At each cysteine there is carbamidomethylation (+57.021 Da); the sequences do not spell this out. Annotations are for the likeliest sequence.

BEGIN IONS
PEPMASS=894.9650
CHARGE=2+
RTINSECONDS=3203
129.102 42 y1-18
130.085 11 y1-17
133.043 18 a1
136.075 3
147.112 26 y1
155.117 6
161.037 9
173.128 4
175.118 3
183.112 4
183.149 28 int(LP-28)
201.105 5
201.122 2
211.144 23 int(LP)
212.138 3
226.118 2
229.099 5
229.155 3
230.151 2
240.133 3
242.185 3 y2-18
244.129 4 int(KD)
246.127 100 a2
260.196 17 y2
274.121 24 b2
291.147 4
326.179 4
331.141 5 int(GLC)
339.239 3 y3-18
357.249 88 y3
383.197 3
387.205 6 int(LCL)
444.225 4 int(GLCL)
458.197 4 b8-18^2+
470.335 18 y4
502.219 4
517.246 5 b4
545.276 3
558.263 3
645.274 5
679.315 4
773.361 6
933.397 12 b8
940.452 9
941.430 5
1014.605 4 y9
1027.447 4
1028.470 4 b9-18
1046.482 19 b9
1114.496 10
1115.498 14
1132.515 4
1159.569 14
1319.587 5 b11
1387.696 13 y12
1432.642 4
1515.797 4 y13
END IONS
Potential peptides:
1) CIKDEETGLCLLPLK	0.99
Mods: only the fixed ones | Chemical formula: C77H133N19O25S2 | Theoretical neutral mass: 1787.9161 Da | Precursor mass error: -0.4 ppm | Matched intensity: 76% | Bonds covered: 10 of 14 | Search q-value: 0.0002 | Measured neutral mass: 1787.915 Da | Residues the ladder does not order: C1-I2, T7-G8, C10-L11

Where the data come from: The biological material was derived from Homo sapiens. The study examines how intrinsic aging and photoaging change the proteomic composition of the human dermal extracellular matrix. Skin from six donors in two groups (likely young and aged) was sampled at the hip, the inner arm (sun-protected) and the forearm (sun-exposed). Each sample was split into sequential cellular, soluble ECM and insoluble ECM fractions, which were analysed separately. Conditions of this sample: material: skin, inner arm (sun-protected). The enzyme used for digestion was trypsin. Instrument: LTQ Orbitrap Velos.